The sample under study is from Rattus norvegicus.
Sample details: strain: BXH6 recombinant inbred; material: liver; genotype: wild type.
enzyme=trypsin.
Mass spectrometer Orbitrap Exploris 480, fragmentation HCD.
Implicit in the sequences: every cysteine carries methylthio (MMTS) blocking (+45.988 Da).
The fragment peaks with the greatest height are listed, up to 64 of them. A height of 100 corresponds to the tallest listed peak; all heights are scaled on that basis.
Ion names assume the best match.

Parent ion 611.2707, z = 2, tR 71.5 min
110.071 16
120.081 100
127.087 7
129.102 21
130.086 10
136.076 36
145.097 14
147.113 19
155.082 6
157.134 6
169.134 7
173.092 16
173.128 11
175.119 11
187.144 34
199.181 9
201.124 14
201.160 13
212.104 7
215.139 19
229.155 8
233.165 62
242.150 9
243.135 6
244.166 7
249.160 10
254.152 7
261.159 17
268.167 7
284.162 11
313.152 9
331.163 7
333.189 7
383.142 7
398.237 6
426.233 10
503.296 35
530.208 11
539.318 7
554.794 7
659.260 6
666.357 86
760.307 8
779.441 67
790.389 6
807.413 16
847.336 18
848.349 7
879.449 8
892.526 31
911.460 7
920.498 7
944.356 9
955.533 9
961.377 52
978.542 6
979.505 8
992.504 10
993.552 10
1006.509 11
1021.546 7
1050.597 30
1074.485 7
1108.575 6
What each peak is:
mz,ion
147.113,y1
383.142,y3
530.208,y4
659.260,y5
760.307,y6
847.336,y7
961.377,y8
261.159,b2
129.102,y1-H2O
130.086,y1-NH3
944.356,y8-NH3
233.165,a2
120.081,imm(F)
Ranked matches:
- FLNSTEFCSK - 99%
Theoretical neutral mass: 1220.5206 Da
Precursor error: +5.1 ppm
Explained intensity: 32%
Bonds covered: 7 of 9
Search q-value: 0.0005
Protein match: Progestin and adipoQ receptor family member 9 (Paqr9, A0ABK0LBD5)
Organism: Rattus norvegicus
Observed mass: 1220.527 Da
Probable second peptide in the scan: ATGTLLYGLASR (2+), giving b2 173.092, y1 175.119, b4 331.163, y3 333.189, y5 503.296, y6 666.357, y7 779.441, y8 892.526, y10 1050.597